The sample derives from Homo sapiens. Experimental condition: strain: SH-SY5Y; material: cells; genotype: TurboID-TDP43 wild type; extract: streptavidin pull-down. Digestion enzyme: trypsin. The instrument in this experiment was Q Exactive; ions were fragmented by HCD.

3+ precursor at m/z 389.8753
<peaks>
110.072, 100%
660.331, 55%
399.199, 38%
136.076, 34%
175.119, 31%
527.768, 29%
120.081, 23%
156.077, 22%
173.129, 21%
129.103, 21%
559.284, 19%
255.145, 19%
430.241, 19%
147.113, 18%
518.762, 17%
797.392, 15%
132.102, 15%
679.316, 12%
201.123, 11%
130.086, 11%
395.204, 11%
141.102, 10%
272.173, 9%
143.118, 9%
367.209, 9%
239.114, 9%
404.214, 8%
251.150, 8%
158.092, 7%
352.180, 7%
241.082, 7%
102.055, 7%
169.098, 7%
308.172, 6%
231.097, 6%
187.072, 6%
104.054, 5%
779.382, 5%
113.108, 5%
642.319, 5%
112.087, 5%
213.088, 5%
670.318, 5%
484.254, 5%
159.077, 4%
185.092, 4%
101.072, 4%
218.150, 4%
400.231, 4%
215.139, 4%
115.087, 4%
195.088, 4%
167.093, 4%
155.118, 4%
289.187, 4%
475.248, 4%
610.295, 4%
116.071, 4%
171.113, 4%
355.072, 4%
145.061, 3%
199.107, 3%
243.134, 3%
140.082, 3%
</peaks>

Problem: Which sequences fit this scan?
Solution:
#1 ISGLHTESAPR: confident, 99%

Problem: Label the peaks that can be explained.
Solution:
110.072: imm H
660.331: y6
399.199: y7(2+)
175.119: y1
527.768: y10(2+)
173.129: a2
559.284: y5
255.145: y2-NH3
430.241: y4
518.762: y10-H2O(2+)
797.392: y7
201.123: b2
395.204: int SGLH
141.102: int AP-CO
272.173: y2
143.118: int GL-CO
239.114: int HT
251.150: int LH
158.092: y1-NH3
352.180: y10(3+)
102.055: imm E
169.098: int AP
308.172: int GLH
231.097: int TE
779.382: y7-H2O
642.319: y6-H2O
112.087: imm R-NH3
213.088: int TE-H2O
484.254: y9(2+)
159.077: int SA
475.248: y9-H2O(2+)
171.113: int GL
145.061: int SG